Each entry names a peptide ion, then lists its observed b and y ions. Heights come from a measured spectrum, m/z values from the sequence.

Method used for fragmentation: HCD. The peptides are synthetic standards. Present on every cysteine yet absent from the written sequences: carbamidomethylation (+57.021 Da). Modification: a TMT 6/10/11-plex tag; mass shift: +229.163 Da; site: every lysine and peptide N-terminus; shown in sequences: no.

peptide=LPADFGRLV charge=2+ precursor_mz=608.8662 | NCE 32
```
pic 231.170 intensité 800 [y(2)]
pic 343.254 intensité 10000 [b(1)]
pic 437.743 intensité 400 [y(8)^2]
pic 440.307 intensité 100 [b(2)]
pic 444.293 intensité 100 [y(4)]
pic 493.785 intensité 3201 [b(7)^2]
pic 511.344 intensité 300 [b(3)]
pic 550.327 intensité 800 [b(8)^2]
pic 591.361 intensité 9302 [y(5)]
pic 626.371 intensité 7402 [b(4)]
pic 706.388 intensité 200 [y(6)]
pic 773.440 intensité 300 [b(5)]
pic 777.425 intensité 200 [y(7)]
pic 830.461 intensité 200 [b(6)]
pic 874.478 intensité 5801 [y(8)]
```

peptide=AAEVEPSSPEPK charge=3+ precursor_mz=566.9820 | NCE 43
```
pic 237.168 intensité 900 [y(2)^2]
pic 301.207 intensité 1100 [b(1)]
pic 350.216 intensité 100 [y(4)^2]
pic 372.244 intensité 1300 [b(2)]
pic 376.276 intensité 2500 [y(1)]
pic 473.328 intensité 10000 [y(2)]
pic 501.287 intensité 6802 [b(3)]
pic 600.355 intensité 3701 [b(4)]
pic 602.371 intensité 600 [y(3)]
pic 699.424 intensité 1200 [y(4)]
pic 729.398 intensité 4199 [b(5)]
pic 786.456 intensité 200 [y(5)]
pic 826.451 intensité 200 [b(6)]
pic 873.488 intensité 100 [y(6)]
pic 913.483 intensité 200 [b(7)]
pic 970.541 intensité 100 [y(7)]
```

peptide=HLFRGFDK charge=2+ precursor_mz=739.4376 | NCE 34
```
pic 367.229 intensité 9399 [b(1)]
pic 376.276 intensité 9302 [y(1)]
pic 480.313 intensité 5898 [b(2)]
pic 491.303 intensité 1100 [y(2)]
pic 551.803 intensité 2200 [b(7)^2]
pic 627.382 intensité 1801 [b(3)]
pic 695.393 intensité 3401 [y(4)]
pic 783.483 intensité 1801 [b(4)]
pic 1102.599 intensité 10000 [b(7)]
```

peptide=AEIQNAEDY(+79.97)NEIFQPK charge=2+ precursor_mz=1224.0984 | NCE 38
```
pic 301.207 intensité 1400 [b(1)]
pic 376.276 intensité 1600 [y(1)]
pic 430.250 intensité 4399 [b(2)]
pic 473.328 intensité 10000 [y(2)]
pic 543.334 intensité 1899 [b(3)]
pic 601.387 intensité 700 [y(3)]
pic 671.393 intensité 1700 [b(4)]
pic 748.456 intensité 1000 [y(4)]
pic 785.435 intensité 1300 [b(5)]
pic 856.473 intensité 800 [b(6)]
pic 861.540 intensité 300 [y(5)]
pic 985.515 intensité 700 [b(7)]
pic 990.582 intensité 100 [y(6)]
pic 1100.542 intensité 900 [b(8)]
pic 1104.625 intensité 100 [y(7)]
pic 1343.572 intensité 100 [b(9)]
pic 1457.615 intensité 100 [b(10)]
pic 1586.657 intensité 200 [b(11)]
pic 1699.741 intensité 100 [b(12)]
```

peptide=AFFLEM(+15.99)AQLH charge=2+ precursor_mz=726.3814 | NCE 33
```
pic 156.077 intensité 10000 [y(1)]
pic 269.161 intensité 3201 [y(2)]
pic 301.207 intensité 1100 [b(1)]
pic 448.276 intensité 900 [b(2)]
pic 468.257 intensité 300 [y(4)]
pic 595.344 intensité 2500 [b(3)]
pic 708.428 intensité 3799 [b(4)]
pic 837.471 intensité 4600 [b(5)]
pic 984.506 intensité 1300 [b(6)]
pic 1055.543 intensité 1500 [b(7)]
pic 1183.602 intensité 1700 [b(8)]
pic 1296.686 intensité 1100 [b(9)]
```

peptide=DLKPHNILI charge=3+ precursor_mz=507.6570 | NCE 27
```
pic 245.186 intensité 3749 [y(2)]
pic 408.273 intensité 5625 [b(3)^2]
pic 456.800 intensité 625 [b(4)^2]
pic 458.281 intensité 625 [b(2)]
pic 525.329 intensité 7498 [b(5)^2]
pic 582.351 intensité 10000 [b(6)^2]
pic 638.893 intensité 8749 [b(7)^2]
pic 695.435 intensité 1875 [b(8)^2]
```

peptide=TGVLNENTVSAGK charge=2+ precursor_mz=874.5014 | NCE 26
```
pic 331.218 intensité 4399 [b(1)]
pic 376.276 intensité 2700 [y(1)]
pic 388.239 intensité 2300 [b(2)]
pic 433.297 intensité 6299 [y(2)]
pic 487.308 intensité 9302 [b(3)]
pic 504.334 intensité 4299 [y(3)]
pic 591.366 intensité 10000 [y(4)]
pic 600.392 intensité 6699 [b(4)]
pic 690.435 intensité 3401 [y(5)]
pic 714.435 intensité 3799 [b(5)]
pic 791.482 intensité 2800 [y(6)]
pic 905.525 intensité 5298 [y(7)]
pic 957.520 intensité 2500 [b(7)]
pic 1034.568 intensité 2600 [y(8)]
pic 1058.568 intensité 2400 [b(8)]
pic 1148.611 intensité 5200 [y(9)]
pic 1157.636 intensité 4700 [b(9)]
pic 1244.668 intensité 2000 [b(10)]
pic 1261.695 intensité 4800 [y(10)]
pic 1315.706 intensité 1801 [b(11)]
pic 1360.763 intensité 700 [y(11)]
pic 1372.727 intensité 1100 [b(12)]
pic 1417.785 intensité 2700 [y(12)]
```

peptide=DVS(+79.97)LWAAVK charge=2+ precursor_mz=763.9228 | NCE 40
```
pic 345.197 intensité 8599 [b(1)]
pic 376.276 intensité 10000 [y(1)]
pic 444.266 intensité 2600 [b(2)]
pic 475.344 intensité 3401 [y(2)]
pic 546.381 intensité 4399 [y(3)]
pic 617.418 intensité 4299 [y(4)]
pic 803.498 intensité 3201 [y(5)]
pic 916.582 intensité 500 [y(6)]
```

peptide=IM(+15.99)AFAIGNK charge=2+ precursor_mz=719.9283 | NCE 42
```
pic 343.254 intensité 9902 [b(1)]
pic 376.276 intensité 5200 [y(1)]
pic 490.319 intensité 3000 [y(2)]
pic 547.340 intensité 10000 [y(3)]
pic 561.327 intensité 1000 [b(3)]
pic 660.424 intensité 4099 [y(4)]
pic 708.395 intensité 900 [b(4)]
pic 731.461 intensité 3301 [y(5)]
pic 779.432 intensité 1100 [b(5)]
pic 878.530 intensité 1801 [y(6)]
pic 892.516 intensité 200 [b(6)]
pic 949.567 intensité 1700 [y(7)]
pic 1096.602 intensité 100 [y(8)]
```